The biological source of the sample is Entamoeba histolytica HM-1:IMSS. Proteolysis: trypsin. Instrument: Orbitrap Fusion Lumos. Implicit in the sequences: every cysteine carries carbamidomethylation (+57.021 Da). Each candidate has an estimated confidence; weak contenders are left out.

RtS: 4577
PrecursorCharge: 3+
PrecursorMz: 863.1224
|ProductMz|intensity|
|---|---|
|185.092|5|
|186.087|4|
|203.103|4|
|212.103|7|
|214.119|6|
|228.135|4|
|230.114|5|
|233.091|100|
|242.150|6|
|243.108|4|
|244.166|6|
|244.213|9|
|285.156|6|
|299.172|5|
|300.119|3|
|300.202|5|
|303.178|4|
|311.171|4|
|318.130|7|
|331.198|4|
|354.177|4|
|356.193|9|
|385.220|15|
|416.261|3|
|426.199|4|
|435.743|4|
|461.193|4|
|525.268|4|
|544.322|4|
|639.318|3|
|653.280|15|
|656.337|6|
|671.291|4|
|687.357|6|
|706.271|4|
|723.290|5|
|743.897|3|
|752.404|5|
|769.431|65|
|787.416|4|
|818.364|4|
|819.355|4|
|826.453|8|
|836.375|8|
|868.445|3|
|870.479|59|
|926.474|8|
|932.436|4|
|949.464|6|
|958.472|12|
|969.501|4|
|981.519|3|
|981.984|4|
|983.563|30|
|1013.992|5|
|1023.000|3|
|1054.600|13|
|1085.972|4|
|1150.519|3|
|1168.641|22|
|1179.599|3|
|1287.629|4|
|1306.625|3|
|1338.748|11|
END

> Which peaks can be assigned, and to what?
303.18 is y2; 416.26 is y3; 544.32 is y4; 769.43 is y6; 385.22 is y6^2+; 870.48 is y7; 435.74 is y7^2+; 983.56 is y8; 1054.60 is y9; 1168.64 is y10; 1338.75 is y12; 203.10 is b2; 318.13 is b3; 723.29 is b6; 836.38 is b7; 949.46 is b8; 1306.63 is b12; 752.40 is y6-17; 185.09 is b2-18; 300.12 is b3-18; 706.27 is b6-17; 818.36 is b7-18; 819.36 is b7-17; 932.44 is b8-17; 186.09 is int. NA; 228.14 is int. IN; 242.15 is int. QL; 243.11 is int. NQ; 285.16 is int. GIN; 299.17 is int. INA; 354.18 is int. PQQ; 356.19 is int. NQL

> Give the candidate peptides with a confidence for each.
TTDYNQLINSVGINAITPQQIQR
P(correct): 99%